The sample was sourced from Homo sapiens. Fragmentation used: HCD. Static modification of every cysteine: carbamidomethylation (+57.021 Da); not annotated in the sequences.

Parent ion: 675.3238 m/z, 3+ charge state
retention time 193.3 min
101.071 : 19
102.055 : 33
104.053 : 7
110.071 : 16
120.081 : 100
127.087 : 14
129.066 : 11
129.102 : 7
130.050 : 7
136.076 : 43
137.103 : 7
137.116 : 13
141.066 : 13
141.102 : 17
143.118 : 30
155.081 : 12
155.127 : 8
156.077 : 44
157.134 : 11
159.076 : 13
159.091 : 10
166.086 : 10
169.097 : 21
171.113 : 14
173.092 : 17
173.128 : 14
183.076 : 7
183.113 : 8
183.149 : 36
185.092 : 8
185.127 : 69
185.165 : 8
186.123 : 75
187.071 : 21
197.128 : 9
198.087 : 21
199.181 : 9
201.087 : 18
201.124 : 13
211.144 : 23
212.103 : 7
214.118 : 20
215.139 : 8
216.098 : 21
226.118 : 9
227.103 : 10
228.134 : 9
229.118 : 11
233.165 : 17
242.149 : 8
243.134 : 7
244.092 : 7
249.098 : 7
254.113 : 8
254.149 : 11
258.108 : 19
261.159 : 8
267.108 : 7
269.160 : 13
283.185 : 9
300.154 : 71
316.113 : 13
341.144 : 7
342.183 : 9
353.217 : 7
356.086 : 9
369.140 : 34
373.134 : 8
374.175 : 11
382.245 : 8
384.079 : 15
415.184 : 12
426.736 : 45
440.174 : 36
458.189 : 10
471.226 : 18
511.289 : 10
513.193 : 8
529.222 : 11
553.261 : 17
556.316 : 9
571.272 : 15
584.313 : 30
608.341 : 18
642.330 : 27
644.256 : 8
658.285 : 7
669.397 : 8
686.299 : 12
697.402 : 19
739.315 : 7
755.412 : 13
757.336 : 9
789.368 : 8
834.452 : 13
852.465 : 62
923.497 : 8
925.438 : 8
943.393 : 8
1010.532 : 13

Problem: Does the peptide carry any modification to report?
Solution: Nope.

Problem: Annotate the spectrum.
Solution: 300.15 int. DAI, 852.47 y7, 426.74 y7^2, 156.08 y1, 440.17 b5-H2O, 369.14 b4-H2O, 102.06 a1, 584.31 int. PLMEL, 642.33 y5, 198.09 int. GAS-H2O, 216.10 int. GAS, 258.11 int. AAD, 471.23 int. PLME, 201.09 b2, 173.09 a2, 553.26 b6-H2O, 110.07 imm H, 571.27 b6, 316.11 int. DAE, 269.16 y2, 1010.53 y9, 755.41 y6, 834.45 y7-H2O, 686.30 b7, 415.18 int. DAID, 374.18 int. LME, 511.29 y4, 458.19 b5, 342.18 int. PLM, 757.34 b8, 943.39 b10, 254.11 b3-H2O, 923.50 y8, 382.25 y3, 373.13 int. DAEG, 183.08 b2-H2O, 104.05 imm M

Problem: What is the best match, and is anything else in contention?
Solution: EAADAIDAEGASAPLMELLH
Confidence: near certain

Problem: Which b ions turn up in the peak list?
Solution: b2, b5, b6, b7, b8 and b10.

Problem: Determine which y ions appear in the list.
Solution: y1, y2, y3, y4, y5, y6, y7, y8 and y9.

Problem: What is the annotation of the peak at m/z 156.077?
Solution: That peak, m/z 156.077, is y1: the last residue (H), charge 1+.

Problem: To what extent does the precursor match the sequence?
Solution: We calculate m/z 675.3262, so the error is -3.6 ppm.